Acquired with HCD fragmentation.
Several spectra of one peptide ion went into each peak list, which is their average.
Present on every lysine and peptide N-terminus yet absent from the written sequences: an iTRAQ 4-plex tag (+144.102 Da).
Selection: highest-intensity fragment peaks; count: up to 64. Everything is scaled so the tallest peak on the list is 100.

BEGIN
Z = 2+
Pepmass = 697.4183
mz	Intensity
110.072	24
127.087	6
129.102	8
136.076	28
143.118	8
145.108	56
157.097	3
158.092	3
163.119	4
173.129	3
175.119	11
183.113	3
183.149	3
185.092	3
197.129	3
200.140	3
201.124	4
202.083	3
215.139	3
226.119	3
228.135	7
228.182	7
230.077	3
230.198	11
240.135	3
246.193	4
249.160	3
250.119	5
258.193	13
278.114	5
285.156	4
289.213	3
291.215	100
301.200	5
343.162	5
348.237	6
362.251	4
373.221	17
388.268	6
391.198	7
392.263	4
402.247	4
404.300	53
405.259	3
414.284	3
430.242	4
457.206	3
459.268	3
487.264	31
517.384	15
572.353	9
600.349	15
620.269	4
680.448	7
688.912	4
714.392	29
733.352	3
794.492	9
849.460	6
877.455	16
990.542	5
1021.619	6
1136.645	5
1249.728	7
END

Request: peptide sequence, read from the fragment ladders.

Taking the precursor at m/z 697.4183 with its charge of 2+, we get a neutral mass of 1392.822 Da.

Take water plus a proton (19.018) as the start and read the y series from the C-terminus:
y1 291.215: +272.197 = K(+144.10)
y2 404.300: +113.085 = L/I
y3 517.384: +113.084 = L/I
y4 680.448: +163.064 = Y
y5 794.492: +114.044 = N
y? 1021.619: +227.127 = a gap, perhaps A + R, or L/I + N, or Q + V
y? 1136.645: +115.026 = D
Whole peptide (MH+) minus the last y ion: 257.18 = L/I with the terminal +144.10

Beginning at a proton (1.007), read the b ions from the N-terminus:
b1 258.193: +257.186 = L/I with the terminal +144.10
b2 373.221: +115.028 = D
b3 430.242: +57.021 = G
b4 487.264: +57.022 = G
b5 600.349: +113.085 = L/I
b6 714.392: +114.043 = N
b7 877.455: +163.063 = Y
b8 990.542: +113.087 = L/I
Last b ion to whole peptide (MH+, less water): 385.28 = a gap, perhaps K(+144.10) + L/I

The peptide LDGGINYIIK is the match, with a theoretical mass of 1392.822 Da. Note that the steps do not separate L from I.

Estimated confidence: 0.99
Identified fragments:
y1 291.215
y2 404.300
y3 517.384
y4 680.448
y5 794.492
y8 1021.619
y9 1136.645
b1 258.193
b2 373.221
b3 430.242
b4 487.264
b5 600.349
b6 714.392
b7 877.455
b8 990.542
a1 230.198
a3 402.247
a4 459.268
a5 572.353
a7 849.460
precursor-NH3++ 688.912
internal IN-CO 200.140
internal IN 228.135
internal DGG 230.077
internal NY-CO 250.119
internal NY 278.114
internal GIN 285.156
internal DGGI 343.162
internal INY 391.198
immonium Y 136.076
tag ion 145.108